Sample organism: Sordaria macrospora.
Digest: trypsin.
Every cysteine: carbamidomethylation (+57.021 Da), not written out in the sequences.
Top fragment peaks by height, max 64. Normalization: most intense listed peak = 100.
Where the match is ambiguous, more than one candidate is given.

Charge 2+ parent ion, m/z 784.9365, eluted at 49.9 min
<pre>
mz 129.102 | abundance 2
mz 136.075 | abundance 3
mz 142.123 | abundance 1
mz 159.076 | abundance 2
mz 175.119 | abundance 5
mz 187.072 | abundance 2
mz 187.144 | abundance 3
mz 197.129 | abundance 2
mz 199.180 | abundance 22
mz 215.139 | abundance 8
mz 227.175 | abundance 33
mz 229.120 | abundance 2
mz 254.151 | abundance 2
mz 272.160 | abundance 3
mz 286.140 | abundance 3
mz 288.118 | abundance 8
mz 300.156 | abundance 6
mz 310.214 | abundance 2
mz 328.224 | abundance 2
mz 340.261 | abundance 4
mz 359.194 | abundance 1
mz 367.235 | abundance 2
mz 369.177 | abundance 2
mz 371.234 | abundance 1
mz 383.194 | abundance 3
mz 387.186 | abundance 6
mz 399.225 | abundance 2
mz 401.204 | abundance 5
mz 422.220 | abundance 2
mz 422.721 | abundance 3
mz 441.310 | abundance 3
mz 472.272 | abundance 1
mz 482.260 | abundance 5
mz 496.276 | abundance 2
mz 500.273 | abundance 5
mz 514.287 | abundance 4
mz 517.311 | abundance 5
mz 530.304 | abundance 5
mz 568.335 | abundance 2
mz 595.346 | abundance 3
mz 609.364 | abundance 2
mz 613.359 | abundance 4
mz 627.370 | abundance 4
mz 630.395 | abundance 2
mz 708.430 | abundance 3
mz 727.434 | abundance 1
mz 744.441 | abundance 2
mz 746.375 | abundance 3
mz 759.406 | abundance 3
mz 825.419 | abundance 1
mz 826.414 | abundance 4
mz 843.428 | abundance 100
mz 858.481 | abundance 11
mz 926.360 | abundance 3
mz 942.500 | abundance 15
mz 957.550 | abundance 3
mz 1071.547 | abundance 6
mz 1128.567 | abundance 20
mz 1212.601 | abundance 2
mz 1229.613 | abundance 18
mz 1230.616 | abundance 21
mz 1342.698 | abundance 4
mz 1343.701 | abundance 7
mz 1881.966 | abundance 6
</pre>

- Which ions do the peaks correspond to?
  175.119 y1, 530.304 y4, 746.375 y6, 843.428 y7, 422.220 y7++, 942.500 y8, 1071.547 y9, 1128.567 y10, 1229.613 y11, 1342.698 y12, 227.175 b2, 340.261 b3, 441.310 b4, 627.370 b6, 825.419 y7-H2O, 826.414 y7-NH3, 609.364 b6-H2O, 708.430 b7-H2O, 199.180 a2, 159.076 int. TG, 187.072 int. GE, 187.144 int. LT-CO, 197.129 int. VP, 215.139 int. LT, 229.120 int. EV, 254.151 int. LTG-H2O, 272.160 int. LTG, 286.140 int. GEV, 288.118 int. TGE, 310.214 int. LLT-H2O, 328.224 int. LLT, 383.194 int. GEVP, 387.186 int. TGEV, 401.204 int. LTGE, 1230.616 y11 isotope

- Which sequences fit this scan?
  LLLTGEVPSEQQVR, probability 99%

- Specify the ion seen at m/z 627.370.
  m/z 627.370 is due to b6, that is, the first 6 residues (LLLTGE), charge 1+.